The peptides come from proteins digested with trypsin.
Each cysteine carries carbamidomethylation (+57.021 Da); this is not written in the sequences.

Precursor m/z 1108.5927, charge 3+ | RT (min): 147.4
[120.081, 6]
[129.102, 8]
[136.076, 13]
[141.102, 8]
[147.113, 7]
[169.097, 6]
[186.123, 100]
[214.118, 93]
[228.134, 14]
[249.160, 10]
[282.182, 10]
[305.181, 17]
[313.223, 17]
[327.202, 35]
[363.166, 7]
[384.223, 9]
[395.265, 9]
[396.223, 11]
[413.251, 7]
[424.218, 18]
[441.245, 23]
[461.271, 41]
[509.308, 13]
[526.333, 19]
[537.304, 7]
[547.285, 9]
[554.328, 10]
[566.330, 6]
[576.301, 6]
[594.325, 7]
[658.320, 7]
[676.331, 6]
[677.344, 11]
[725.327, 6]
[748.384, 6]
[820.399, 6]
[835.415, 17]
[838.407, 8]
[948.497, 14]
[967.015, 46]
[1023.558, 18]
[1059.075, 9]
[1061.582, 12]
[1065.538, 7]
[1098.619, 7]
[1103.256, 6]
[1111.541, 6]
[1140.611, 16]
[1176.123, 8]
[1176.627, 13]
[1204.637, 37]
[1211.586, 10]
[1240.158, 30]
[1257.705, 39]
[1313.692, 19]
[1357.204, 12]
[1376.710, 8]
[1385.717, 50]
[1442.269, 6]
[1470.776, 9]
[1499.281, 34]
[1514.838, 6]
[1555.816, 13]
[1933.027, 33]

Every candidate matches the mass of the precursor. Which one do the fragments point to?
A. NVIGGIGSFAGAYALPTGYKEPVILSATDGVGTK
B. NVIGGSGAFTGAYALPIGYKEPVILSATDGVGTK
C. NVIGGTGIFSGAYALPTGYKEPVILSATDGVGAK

A.

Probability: 0.99
Annotated peaks:
186.12,a2
214.12,b2
1385.72,y28++
967.02,y19++
461.27,y5
1257.71,y13
1204.64,y24++
327.20,b3
1499.28,y31++
1933.03,y19
1240.16,y25++
441.25,b5
1313.69,y26++
526.33,a6
424.22,b5-NH3
1023.56,y20++
835.42,y9
305.18,y3
1140.61,y22++
228.13,IGG internal
948.50,y10
1176.63,y23++ 13C
136.08,Y immonium
1555.82,y32++
1357.20,y27++
1061.58,y11
677.34,y7
554.33,b6
282.18,ALP internal
547.29,PTGYK internal
1059.08,y21++
384.22,b4
1470.78,y30++
1376.71,y28-H2O++
129.10,y1-H2O
1176.12,y23++
413.25,a5
147.11,y1
363.17,GSFA internal
594.33,b7-NH3
537.30,b6-NH3
676.33,PTGYKE internal
120.08,F immonium
576.30,y6
1442.27,y29++
1514.84,y15
748.38,y8